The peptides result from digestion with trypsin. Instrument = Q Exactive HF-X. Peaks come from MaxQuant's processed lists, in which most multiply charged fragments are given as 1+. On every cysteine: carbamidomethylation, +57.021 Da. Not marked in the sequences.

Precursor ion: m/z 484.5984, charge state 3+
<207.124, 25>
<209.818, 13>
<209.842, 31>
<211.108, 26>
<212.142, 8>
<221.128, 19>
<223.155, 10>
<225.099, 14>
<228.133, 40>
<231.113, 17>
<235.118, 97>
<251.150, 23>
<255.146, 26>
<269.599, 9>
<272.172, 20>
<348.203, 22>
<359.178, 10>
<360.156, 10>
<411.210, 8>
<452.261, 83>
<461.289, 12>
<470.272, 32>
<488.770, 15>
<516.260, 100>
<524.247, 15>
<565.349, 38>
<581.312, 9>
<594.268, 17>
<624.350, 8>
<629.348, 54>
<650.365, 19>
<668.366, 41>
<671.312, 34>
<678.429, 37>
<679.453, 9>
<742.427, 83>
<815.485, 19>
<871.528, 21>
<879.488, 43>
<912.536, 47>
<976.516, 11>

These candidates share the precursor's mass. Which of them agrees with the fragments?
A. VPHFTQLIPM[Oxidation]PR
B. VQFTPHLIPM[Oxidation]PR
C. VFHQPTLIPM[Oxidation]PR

(B)
Compare the matched b and y ions: 4 for A, 7 for B and 4 for C.

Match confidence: 0.99
Fragment matches:
516.260	y4
742.427	y6
452.261	y4-CH4SO
629.348	y5
912.536	y8-CH4SO
879.488	y7
228.133	b2
565.349	y5-CH4SO
678.429	y6-CH4SO
255.146	y2-NH3
211.108	b2-NH3
348.203	int PHL
272.172	y2
815.485	y7-CH4SO
488.770	y8²⁺
461.289	int PHLI